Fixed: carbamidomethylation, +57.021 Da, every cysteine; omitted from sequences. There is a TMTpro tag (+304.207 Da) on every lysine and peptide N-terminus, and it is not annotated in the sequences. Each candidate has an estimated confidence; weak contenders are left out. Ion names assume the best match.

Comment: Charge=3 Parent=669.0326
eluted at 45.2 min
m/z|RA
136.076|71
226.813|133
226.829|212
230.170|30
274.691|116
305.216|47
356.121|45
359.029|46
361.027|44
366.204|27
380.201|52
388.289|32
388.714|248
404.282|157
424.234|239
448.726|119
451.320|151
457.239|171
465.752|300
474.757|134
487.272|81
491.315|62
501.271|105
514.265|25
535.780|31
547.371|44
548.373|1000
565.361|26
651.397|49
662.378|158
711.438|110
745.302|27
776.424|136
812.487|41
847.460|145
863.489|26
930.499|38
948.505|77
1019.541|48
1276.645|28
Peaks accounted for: 548.373 is y2 | 662.378 is b4 | 404.282 is b1 | 451.320 is y1 | 847.460 is b6 | 776.424 is b5 | 274.691 is y2++ | 711.438 is y3 | 948.505 is b7 | 136.076 is immonium Y | 491.315 is b2 | 1019.541 is b8 | 305.216 is cleaved tag | 812.487 is y4 | 930.499 is b7-H2O | 1276.645 is b11-H2O
Peptide call: VSGNNATASSTYPK [confident, 99%]
PTMs: only the fixed ones | Chemical formula: C74[13C]14H143N19[15N]4O29 | Error: -0.7 ppm | Share of listed intensity explained: 51% | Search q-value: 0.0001

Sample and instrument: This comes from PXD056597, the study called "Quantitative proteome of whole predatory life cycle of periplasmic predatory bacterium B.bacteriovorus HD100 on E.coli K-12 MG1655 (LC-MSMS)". Source organism: Bdellovibrio bacteriovorus HD100. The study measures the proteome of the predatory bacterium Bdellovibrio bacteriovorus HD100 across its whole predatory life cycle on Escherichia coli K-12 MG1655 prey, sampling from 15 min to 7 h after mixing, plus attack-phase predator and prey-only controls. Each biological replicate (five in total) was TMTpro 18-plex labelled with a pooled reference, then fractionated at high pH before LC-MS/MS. Sample details: strain: HD100 and K-12 MG1655; material: cell pellet; genotype: wild type; medium: Ca/HEPES buffer. The proteins were cleaved with trypsin. Measured on Orbitrap Fusion Lumos.